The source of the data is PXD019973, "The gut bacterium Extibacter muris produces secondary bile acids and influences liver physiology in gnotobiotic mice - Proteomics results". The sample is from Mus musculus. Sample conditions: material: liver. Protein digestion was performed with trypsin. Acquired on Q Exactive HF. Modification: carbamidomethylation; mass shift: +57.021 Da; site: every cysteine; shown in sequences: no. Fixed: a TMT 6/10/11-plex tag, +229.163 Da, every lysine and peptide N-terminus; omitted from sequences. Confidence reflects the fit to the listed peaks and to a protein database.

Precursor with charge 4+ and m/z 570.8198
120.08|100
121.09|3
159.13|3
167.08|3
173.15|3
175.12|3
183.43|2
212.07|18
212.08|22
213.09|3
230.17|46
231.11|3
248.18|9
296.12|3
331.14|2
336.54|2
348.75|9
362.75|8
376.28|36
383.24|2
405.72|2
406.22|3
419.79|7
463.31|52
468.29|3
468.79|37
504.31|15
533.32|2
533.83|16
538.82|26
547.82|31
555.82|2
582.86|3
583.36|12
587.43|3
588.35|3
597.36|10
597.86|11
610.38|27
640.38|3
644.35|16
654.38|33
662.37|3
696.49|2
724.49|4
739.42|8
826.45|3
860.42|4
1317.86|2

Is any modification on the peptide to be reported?
No, none to report.

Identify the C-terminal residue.
Lysine, written K.

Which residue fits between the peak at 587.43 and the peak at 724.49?
Here the gap is 137.06, a match for histidine (H) with its residue mass of 137.06.

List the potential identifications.
1. KHPDASVNFSEFSK, 99%

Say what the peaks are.
120.08,immonium F
213.09,internal PD
230.17,cleaved tag
336.54,b5+++
362.75,b2++
376.28,y1
463.31,y2
468.79,b4++
504.31,b5++
538.82,b6-H2O++
547.82,b6++
587.43,b1
588.35,b7-H2O++
597.36,b7++
597.86,b7++ isotope
610.38,y3
654.38,b8++
696.49,a2
724.49,b2
739.42,y4
826.45,y5

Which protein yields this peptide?
High mobility group protein B1 (Hmgb1, P63158), residues 30 to 43; it is shared, with other genes numbering 1.